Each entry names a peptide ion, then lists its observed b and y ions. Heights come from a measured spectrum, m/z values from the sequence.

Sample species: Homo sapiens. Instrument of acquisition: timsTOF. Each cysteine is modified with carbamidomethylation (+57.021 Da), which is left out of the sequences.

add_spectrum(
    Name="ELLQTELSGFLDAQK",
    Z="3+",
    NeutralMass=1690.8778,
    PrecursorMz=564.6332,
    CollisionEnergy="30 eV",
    mz=[243.134,287.663,346.208,461.235,484.277,574.320,585.324,668.841,714.367,721.388,725.383,778.409,827.451,865.441,914.483,971.504,978.525],
    intensity=[39,80,44,92,35,44,43,56,40,38,21,33,16,100,30,26,24],
    ann=["b2","y5++","y3","y4","b4","y5","b5","y12++","b6","y6","y13++","y7","b7","y8","b8","b9","y9"]
)

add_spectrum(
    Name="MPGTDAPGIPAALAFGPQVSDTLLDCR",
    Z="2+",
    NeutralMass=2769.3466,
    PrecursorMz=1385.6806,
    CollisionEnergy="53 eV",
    mz=[573.234,777.392,840.392,979.451,1008.482,1079.519,1360.653],
    intensity=[80,100,82,55,69,86,64],
    ann=["b6","y6","b9","y8","b11","b12","y12"]
)

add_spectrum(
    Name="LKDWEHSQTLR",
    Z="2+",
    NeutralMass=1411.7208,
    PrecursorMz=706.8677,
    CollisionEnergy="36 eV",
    mz=[357.213,389.251,517.309,543.293,604.341,672.335,741.400,809.394,870.443,896.426,1056.522,1125.532,1171.549],
    intensity=[79,62,69,30,100,96,57,50,37,68,79,30,65],
    ann=["b3","y3","y4","b4","y5","b5","y6","b6","y7","b7","y8","b9","y9"]
)